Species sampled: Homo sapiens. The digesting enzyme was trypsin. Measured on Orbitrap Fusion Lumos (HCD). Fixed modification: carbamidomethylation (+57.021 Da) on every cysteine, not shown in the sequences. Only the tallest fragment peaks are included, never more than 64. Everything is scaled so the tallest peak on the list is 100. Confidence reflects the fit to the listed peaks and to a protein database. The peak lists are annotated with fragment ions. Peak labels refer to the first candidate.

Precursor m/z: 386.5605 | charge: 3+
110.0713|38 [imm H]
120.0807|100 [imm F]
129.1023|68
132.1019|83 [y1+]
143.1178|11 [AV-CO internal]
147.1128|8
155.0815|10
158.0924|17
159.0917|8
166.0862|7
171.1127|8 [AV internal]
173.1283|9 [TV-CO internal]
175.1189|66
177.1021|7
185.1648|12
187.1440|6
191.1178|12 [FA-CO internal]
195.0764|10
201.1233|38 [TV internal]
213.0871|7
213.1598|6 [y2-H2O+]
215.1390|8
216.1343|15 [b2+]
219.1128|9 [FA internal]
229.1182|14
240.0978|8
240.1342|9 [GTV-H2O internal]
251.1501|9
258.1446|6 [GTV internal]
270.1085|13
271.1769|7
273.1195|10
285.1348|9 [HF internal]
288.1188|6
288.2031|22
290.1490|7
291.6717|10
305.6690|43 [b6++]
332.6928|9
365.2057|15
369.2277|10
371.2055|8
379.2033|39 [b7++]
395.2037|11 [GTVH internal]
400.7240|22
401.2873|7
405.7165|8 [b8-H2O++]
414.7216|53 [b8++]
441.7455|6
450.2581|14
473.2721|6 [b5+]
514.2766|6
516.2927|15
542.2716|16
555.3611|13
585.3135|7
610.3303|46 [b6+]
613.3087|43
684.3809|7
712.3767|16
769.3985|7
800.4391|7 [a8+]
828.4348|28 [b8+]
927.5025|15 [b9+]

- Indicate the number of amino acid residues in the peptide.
  The peptide is 11 residues long.

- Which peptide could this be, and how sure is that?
  * SKGTVHFAVVI 99%

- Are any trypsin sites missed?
  The sequence shows 1: after K2.

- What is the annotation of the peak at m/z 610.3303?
  m/z 610.3303 = b6+; the first 6 residues (SKGTVH), charge 1+.

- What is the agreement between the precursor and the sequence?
  -0.7 ppm, based on a calculated m/z of 386.5608.

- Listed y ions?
  y1.